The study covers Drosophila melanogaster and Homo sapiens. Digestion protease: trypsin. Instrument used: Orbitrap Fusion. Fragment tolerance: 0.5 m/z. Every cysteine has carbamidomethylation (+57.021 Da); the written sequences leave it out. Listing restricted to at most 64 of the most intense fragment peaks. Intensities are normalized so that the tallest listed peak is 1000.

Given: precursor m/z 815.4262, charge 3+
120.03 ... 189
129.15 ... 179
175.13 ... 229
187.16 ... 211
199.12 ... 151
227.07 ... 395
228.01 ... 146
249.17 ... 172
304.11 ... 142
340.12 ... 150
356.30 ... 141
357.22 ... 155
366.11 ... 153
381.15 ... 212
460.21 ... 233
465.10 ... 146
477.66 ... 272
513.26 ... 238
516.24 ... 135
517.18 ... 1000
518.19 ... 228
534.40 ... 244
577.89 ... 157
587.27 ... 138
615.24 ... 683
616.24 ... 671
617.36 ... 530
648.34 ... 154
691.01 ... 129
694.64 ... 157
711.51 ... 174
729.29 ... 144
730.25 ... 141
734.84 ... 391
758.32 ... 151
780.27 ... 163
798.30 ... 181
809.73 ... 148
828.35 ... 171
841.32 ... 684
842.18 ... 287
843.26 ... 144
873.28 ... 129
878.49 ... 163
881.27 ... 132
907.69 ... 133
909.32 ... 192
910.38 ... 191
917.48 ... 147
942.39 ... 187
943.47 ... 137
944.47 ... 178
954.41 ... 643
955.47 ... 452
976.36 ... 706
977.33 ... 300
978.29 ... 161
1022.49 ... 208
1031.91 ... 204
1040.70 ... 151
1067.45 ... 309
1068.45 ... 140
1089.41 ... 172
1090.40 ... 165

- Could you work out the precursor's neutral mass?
  Applying (m/z − 1.00728) × 3 yields 2443.257 Da.

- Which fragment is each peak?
  y1+ +R 175.13, y2+ +E 304.11, y4+ +GV 460.21, y5+ +G 517.18, y6+ +V 616.24, y7+ +L 729.29, y9+ +CS 976.36, y10+ +L 1089.41, b4+ 516.24, b5+ +V 615.24, b7+ +PE 841.32, b8+ +L 954.41, b8++ 477.66, b9+ +L 1067.45, b9++ 534.40, b10++ +S 577.89, b13++ +SNL 734.84, a5+ 587.27, y5+ M+1 518.19, b7+ M+1 842.18, b8+ M+1 955.47, y9+ M+1 977.33, b9+ M+1 1068.45

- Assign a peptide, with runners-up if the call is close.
  1. RIDMVPELLSSNLCSLVGGVER | 99%

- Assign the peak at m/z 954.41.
  The ion at m/z 954.41 is b8+, corresponding to the first 8 residues (RIDMVPEL), charge 1+.

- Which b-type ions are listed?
  b4, b5, b7, b8, b9, b10 and b13.

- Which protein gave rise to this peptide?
  Exosome complex exonuclease RRP44 (Dis3-RA, I1WYH0, Drosophila melanogaster), residues 566 to 587; it is shared, with other genes numbering 1.